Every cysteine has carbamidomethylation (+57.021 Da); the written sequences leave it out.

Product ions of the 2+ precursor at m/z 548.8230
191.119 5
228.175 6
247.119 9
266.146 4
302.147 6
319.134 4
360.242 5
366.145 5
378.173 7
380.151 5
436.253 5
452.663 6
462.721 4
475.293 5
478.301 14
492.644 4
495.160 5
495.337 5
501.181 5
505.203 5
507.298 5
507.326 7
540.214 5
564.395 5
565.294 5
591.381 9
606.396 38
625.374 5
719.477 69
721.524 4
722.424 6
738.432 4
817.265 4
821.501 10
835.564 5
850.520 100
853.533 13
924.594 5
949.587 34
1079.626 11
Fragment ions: 378.17 (y3 +MVE), 507.33 (b5), 606.40 (b6 +V), 719.48 (b7 +L), 360.24 (b7^2+), 850.52 (b8 +M), 949.59 (b9 +V), 475.29 (b9^2+), 266.15 (internal PAP), 478.30 (internal PAPLV), 591.38 (internal PAPLVL)
Best candidate: KPAPLVLMVE
Posterior probability: 0.98
Alternative assignments: none found
Chemical formula: C51H89N11O13S; Calculated monoisotopic mass: 1095.6362 Da; Mass error: -4.3 ppm; Backbone bonds with an ion: 5 of 9; Protein match: SURF1-like protein (surF1, A0A0H3CD96); Location: 169-178; Protein's organism: Caulobacter vibrioides

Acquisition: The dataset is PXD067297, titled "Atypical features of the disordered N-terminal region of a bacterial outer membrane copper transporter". The sample is from Caulobacter vibrioides NA1000. Sample details: strain: NA1000; medium: PYE. Proteins were digested with trypsin. The experiment used timsTOF Pro as its mass spectrometer.